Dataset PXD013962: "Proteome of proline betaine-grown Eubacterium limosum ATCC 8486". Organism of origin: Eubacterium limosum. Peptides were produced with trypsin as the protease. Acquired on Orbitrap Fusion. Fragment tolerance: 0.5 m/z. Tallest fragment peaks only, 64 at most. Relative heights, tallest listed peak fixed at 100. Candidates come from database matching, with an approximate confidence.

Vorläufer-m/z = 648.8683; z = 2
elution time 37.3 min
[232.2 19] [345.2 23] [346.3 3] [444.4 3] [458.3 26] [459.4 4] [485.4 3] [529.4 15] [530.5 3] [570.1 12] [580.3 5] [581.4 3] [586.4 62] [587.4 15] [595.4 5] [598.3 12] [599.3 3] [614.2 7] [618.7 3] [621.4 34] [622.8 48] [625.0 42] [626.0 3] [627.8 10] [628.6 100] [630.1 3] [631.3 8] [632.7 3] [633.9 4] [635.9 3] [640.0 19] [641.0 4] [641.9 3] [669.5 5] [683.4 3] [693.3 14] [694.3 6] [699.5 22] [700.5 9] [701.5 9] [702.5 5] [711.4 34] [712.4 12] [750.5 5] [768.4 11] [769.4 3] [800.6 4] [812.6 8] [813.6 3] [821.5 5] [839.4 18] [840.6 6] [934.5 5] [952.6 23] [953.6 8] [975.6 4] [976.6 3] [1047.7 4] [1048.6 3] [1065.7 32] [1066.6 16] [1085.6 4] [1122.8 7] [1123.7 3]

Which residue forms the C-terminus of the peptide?
Arginine, i.e. R.

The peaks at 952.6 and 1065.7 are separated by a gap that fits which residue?
The gap amounts to 113.1; the matching residue is leucine or isoleucine (L/I) at residue mass 113.1.

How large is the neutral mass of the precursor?
1295.722 Da = 2 × (m/z − 1.00728).

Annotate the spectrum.
232.2  y2+
345.2  y3+
458.3  y4+
529.4  y5+
586.4  y6+
699.5  y7+
812.6  y8+
975.6  y9+
570.1  y10++
598.3  b5+
711.4  b6+
768.4  b7+
839.4  b8+
952.6  b9+
1065.7  b10+
1122.8  b11+
580.3  b5-H2O+
693.3  b6-H2O+
750.5  b7-H2O+
821.5  b8-H2O+
934.5  b9-H2O+
1047.7  b10-H2O+
683.4  a6+
640.0  prec-H2O++
459.4  y4+ 13C
530.5  y5+ 13C
587.4  y6+ 13C
599.3  b5+ 13C
694.3  b6-H2O+ 13C
700.5  y7+ 13C
712.4  b6+ 13C
769.4  b7+ 13C
813.6  y8+ 13C
840.6  b8+ 13C
953.6  b9+ 13C
1048.6  b10-H2O+ 13C
1066.6  b10+ 13C
1123.7  b11+ 13C

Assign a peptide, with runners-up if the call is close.
  ASYYLLGALLGR [0.99]

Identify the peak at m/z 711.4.
Assignment for m/z 711.4: b6+, i.e. the first 6 residues (ASYYLL), charge 1+.